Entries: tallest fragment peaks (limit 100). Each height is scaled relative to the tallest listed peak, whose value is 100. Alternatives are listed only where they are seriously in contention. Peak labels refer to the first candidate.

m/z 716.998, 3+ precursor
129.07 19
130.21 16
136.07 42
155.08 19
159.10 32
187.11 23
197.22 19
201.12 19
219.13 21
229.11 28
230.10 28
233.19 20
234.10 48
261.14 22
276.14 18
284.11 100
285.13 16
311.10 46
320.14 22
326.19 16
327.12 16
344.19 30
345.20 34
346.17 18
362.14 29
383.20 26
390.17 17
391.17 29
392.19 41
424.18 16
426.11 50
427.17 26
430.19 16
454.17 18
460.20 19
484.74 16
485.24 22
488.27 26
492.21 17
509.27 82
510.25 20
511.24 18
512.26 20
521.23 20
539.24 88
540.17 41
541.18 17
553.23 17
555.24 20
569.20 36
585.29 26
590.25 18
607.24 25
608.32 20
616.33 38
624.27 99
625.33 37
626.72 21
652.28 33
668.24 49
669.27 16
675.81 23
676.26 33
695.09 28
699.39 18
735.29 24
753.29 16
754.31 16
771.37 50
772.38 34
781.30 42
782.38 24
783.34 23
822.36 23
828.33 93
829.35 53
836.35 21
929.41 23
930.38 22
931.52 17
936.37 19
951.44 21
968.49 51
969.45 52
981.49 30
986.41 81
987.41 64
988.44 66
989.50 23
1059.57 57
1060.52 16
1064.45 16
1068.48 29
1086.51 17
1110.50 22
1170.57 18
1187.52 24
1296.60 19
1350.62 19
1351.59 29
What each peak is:
m/z 624.27: y5
m/z 828.33: y7
m/z 539.24: b4
m/z 509.27: y4
m/z 986.41: y9
m/z 987.41: y9 M+1
m/z 829.35: y7 M+1
m/z 771.37: y6
m/z 234.10: y2
m/z 136.07: imm. Y
m/z 781.30: b6
m/z 392.19: b3
m/z 540.17: b4 M+1
m/z 625.33: y5 M+1
m/z 652.28: b5
m/z 362.14: y3
m/z 1351.59: y13-NH3
m/z 1068.48: y10-NH3
m/z 229.11: b2
m/z 607.24: y5-NH3
m/z 782.38: b6 M+1
m/z 929.41: y8
m/z 510.25: y4 M+1
m/z 129.07: y1-H2O
m/z 201.12: a2
m/z 1350.62: y13-H2O or a13
m/z 492.21: y4-NH3
m/z 753.29: y6-H2O or a6
m/z 1064.45: b9
Sequence: IDYM[Oxidation]IEPGEVGTGFDFQSK
Confidence: very strong, 99%
Molecular formula: C96H141N21O33S; Theoretical neutral mass: 2147.9721 Da; Share of listed intensity explained: 40%; Bond coverage: 14 of 18; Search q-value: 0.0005; Source protein: Elongation factor G 2 (fusA2, Q10W80); Position in protein: 507-525; Neutral mass: 2147.972 Da; Stretches of unproven order: I1-D2, P7-E9, S18-K19

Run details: Sample origin: Trichodesmium erythraeum IMS101. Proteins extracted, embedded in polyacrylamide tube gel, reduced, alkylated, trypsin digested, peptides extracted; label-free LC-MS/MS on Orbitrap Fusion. The sample: strain: IMS101. Digestion was done with trypsin. Spectra were acquired on Orbitrap Fusion. The fragment scans are low resolution (about ±0.5 m/z).